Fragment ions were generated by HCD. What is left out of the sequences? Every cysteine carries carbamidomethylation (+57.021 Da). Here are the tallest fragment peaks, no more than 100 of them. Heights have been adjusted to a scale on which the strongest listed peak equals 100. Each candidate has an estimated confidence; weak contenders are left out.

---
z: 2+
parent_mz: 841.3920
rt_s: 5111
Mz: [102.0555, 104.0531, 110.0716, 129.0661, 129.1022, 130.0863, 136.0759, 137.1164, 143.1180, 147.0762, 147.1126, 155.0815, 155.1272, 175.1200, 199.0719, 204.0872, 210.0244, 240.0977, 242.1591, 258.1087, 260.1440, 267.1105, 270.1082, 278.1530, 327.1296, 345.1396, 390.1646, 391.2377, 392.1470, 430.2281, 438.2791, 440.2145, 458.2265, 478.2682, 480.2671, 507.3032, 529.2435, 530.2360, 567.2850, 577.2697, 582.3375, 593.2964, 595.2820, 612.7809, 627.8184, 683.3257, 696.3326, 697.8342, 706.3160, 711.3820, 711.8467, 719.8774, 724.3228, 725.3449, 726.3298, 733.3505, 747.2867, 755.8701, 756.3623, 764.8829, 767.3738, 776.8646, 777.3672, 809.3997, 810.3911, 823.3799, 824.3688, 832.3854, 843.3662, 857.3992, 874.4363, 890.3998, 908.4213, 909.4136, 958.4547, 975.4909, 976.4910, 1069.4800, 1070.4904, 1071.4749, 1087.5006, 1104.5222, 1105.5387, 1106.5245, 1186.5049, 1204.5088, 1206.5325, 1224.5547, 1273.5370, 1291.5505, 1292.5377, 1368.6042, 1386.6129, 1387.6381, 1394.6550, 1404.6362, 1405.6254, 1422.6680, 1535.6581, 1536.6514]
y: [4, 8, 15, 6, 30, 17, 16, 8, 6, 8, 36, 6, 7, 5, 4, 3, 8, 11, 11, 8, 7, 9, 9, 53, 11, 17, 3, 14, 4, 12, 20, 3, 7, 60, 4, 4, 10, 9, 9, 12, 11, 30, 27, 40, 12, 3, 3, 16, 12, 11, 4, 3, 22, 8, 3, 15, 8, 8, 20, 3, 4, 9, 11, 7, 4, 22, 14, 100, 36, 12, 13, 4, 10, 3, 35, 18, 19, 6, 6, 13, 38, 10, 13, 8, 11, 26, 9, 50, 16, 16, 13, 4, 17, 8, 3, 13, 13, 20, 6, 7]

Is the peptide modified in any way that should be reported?
Yes, deamidation on N11.

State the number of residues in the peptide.
The peptide is 15 residues long.

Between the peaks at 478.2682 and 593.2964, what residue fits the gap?
With a residue mass of 115.0269, asparagine (N) with deamidation matches the gap of 115.0282.

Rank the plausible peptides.
1. ESAGIHETTYN[+0.9840]SIMK (99%)

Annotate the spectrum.
832.3854 [prec-H2O 2+], 478.2682 [y4], 278.1530 [y2], 1224.5547 [y10], 612.7809 [y10 2+], 1087.5006 [y9], 147.1126 [y1], 958.4547 [y8], 593.2964 [y5], 129.1022 [y1-H2O], 595.2820 [b6], 1204.5088 [b11], 724.3228 [b7], 756.3623 [y6], 130.0863 [y1-NH3], 345.1396 [b4], 1386.6129 [b13-H2O], 1291.5505 [b12], 1273.5370 [b12-H2O], 697.8342 [y12 2+], 136.0759 [imm Y], 110.0716 [imm H], 733.3505 [y13 2+], 391.2377 [y3], 1071.4749 [b10-H2O], 1404.6362 [b13], 430.2281 [a5], 857.3992 [y7], 706.3160 [b7-H2O], 577.2697 [b6-H2O], 327.1296 [b4-H2O], 777.3672 [y14 2+ M+1], 1186.5049 [b11-H2O], 908.4213 [b9-H2O], 776.8646 [y14 2+], 567.2850 [a6], 1206.5325 [y10-H2O], 270.1082 [b3-H2O], 267.1105 [internal-HE], 104.0531 [imm M], 1536.6514 [b14 M+1], 260.1440 [y2-H2O], 458.2265 [b5], 1070.4904 [y9-H2O M+1], 1535.6581 [b14], 1069.4800 [y9-H2O], 129.0661 [internal-AG], 102.0555 [a1], 199.0719 [b2-H2O], 696.3326 [a7], 1394.6550 [y12], 440.2145 [b5-H2O]

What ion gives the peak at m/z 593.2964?
The signal at m/z 593.2964 corresponds to y5, namely the last 5 residues (NSIMK), charge 1+.

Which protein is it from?
Actin, alpha skeletal muscle (ACTA1, P68133), residues 272 to 286; number of other genes with the same peptide: 3.

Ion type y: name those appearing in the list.
y1, y2, y3, y4, y5, y6, y7, y8, y9, y10, y12, y13 and y14.

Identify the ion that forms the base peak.
Ion prec-H2O 2+ is the peak at m/z 832.3854: the whole peptide after loss of water.